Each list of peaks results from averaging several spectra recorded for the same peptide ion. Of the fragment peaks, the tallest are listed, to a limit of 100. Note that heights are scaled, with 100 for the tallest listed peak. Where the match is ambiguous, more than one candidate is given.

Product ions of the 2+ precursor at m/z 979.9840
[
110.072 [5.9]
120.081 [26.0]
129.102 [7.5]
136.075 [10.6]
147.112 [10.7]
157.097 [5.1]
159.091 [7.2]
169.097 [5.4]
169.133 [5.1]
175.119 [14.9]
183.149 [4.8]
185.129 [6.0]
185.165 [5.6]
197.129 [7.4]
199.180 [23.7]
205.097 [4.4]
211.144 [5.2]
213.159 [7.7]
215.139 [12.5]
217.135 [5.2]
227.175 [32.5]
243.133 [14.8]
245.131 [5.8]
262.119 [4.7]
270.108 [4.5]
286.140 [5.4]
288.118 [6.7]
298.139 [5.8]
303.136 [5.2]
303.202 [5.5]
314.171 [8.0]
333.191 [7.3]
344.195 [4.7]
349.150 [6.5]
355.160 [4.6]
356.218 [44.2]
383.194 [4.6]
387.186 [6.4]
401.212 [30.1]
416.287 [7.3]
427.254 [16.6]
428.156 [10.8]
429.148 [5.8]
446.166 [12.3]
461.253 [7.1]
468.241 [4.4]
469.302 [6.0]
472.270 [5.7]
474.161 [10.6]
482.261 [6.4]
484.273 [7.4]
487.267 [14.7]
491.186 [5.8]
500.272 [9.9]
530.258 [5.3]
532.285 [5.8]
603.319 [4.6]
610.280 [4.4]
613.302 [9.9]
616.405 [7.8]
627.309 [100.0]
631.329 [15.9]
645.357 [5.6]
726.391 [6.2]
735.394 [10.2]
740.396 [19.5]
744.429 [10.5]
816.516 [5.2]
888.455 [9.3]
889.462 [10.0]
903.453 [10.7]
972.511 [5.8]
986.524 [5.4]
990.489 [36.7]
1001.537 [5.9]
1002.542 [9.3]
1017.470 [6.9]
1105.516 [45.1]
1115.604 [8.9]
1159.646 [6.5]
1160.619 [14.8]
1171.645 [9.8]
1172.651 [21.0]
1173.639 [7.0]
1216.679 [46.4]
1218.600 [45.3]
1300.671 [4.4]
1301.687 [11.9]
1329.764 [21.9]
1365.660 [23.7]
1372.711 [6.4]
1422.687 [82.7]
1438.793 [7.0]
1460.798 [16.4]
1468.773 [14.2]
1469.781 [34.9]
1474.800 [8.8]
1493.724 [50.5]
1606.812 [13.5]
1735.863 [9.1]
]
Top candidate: GN(+0.98)GFNPAEGLINELAGAWK 0.80 / GNGFN(+0.98)PAEGLINELAGAWK 0.10 / something unlisted 0.10
Protein: Bifunctional glutathionylspermidine synthetase/amidase (gss, P0AES0)
Location: 356-374
Protein's organism: Escherichia coli
Fragment ions, taking the likeliest candidate: 120.081 is immonium F, 129.102 is y1-H2O, 147.112 is y1, 159.091 is immonium W, 333.191 is y2, 461.253 is y4, 474.161 is b5-NH3, 491.186 is b5, 532.285 is y5, 888.455 is y8, 889.462 is y8 M+1, 1001.537 is y9, 1171.645 is y11, 1468.773 is y14

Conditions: Species sampled: Escherichia coli. Method used for fragmentation: HCD.